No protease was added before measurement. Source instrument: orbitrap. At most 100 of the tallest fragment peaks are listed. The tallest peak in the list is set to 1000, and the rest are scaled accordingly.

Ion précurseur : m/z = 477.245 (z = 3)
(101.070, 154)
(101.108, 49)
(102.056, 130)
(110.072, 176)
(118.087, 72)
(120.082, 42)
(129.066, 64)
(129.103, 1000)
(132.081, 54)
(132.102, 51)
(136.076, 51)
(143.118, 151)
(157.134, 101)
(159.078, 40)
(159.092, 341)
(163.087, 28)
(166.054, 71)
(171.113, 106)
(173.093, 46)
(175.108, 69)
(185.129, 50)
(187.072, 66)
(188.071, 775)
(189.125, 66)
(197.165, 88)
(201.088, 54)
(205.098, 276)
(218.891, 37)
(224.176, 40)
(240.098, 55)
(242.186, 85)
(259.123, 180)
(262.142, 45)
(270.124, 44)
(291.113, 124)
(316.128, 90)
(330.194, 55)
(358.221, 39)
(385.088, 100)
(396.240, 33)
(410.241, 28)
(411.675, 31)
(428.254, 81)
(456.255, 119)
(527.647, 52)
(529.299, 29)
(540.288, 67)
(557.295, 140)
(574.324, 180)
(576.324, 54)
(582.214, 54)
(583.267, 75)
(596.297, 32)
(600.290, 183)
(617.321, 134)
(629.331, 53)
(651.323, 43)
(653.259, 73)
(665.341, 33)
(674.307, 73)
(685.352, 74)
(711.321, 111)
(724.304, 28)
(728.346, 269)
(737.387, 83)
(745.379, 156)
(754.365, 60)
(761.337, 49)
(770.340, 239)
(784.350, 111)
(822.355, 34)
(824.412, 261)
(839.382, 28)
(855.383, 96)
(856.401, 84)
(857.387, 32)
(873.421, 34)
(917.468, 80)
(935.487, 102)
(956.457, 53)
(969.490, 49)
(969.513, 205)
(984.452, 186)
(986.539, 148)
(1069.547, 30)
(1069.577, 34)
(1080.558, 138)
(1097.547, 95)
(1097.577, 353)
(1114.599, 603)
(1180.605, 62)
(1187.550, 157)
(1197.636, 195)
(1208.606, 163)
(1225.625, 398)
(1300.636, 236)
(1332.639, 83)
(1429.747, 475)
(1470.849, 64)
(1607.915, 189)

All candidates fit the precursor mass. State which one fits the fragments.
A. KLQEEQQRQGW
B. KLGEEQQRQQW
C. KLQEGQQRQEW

Answer: B, KLGEEQQRQQW. Per candidate, the matched b and y ions number 4 for A, 12 for B and 4 for C.

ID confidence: confident, 99%
Interpreted peaks:
  205.098 y1
  617.321 y4
  745.379 y5
  873.421 y6
  651.323 y10^2
  242.186 b2
  428.254 b4
  557.295 b5
  685.352 b6
  969.513 b8
  1097.577 b9
  1225.625 b10
  316.128 y2-NH3
  600.290 y4-NH3
  728.346 y5-NH3
  856.401 y6-NH3
  984.452 y7-H2O
  224.176 b2-H2O
  410.241 b4-H2O
  1080.558 b9-NH3
  540.288 b9-H2O^2
  1208.606 b10-NH3
  101.108 a1
  529.299 a5
  1069.577 a9
  1197.636 a10
  101.070 immonium Q
  102.056 immonium E
  159.092 immonium W